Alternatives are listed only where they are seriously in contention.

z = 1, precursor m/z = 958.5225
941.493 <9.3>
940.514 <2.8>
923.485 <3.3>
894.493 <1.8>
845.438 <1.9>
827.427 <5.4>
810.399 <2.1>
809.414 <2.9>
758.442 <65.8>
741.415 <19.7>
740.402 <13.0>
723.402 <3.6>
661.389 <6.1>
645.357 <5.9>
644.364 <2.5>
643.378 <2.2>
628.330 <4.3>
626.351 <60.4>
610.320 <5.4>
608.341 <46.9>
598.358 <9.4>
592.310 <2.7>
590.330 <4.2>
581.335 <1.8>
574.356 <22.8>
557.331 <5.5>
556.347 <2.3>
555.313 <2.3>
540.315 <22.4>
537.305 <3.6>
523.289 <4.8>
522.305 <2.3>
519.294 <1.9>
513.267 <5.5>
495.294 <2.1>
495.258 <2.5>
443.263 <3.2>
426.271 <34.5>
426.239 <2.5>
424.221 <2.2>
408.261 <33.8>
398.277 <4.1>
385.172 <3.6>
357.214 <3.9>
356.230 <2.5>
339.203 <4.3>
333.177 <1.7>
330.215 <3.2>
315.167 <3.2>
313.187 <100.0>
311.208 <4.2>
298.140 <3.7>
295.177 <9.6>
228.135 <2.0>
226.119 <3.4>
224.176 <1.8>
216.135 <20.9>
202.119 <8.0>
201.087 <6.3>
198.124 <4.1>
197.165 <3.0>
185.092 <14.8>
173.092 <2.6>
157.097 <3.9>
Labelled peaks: {"internal PSK": 313.187, "y7+": 758.442, "b6+": 626.351, "b6-H2O+": 608.341, "internal PSKL": 426.271, "y5+": 574.356, "internal PSKLN": 540.315, "internal SK": 216.135, "y7-NH3+": 741.415, "internal PS": 185.092, "b7+": 740.402, "internal PSK-H2O": 295.177, "a6+": 598.358, "prec-NH3+": 941.493, "b2+": 201.087, "y6+": 661.389, "y5-NH3+": 557.331, "b5+": 513.267, "b8+": 827.427, "internal SK-H2O": 198.124, "internal PS-CO": 157.097, "b3+": 298.140, "b4+": 385.172, "y3-H2O+": 315.167, "internal SKLN": 443.263, "b8-H2O+": 809.414, "prec-H2O+": 940.514, "a2+": 173.092, "b5-H2O+": 495.258, "y6-NH3+": 644.364, "internal KLN": 356.230, "y5-H2O+": 556.347, "y6-H2O+": 643.378, "b8-NH3+": 810.399, "internal LN": 228.135, "y3+": 333.177}
Possible peptides: {"AEPSKLNSI": 0.99}
PTMs: none
Calculated mass: 957.5131 Da
Precursor error: +2.2 ppm
Intensity explained: 81%
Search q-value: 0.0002

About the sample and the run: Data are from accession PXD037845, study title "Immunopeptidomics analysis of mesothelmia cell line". The sample under study is from Homo sapiens. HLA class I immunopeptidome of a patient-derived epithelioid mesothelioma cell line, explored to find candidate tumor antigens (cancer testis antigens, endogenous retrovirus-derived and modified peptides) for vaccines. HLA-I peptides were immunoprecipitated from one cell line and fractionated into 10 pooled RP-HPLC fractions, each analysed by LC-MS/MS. Digestion: none; peptides measured without protease treatment. MS/MS acquired on Orbitrap Fusion.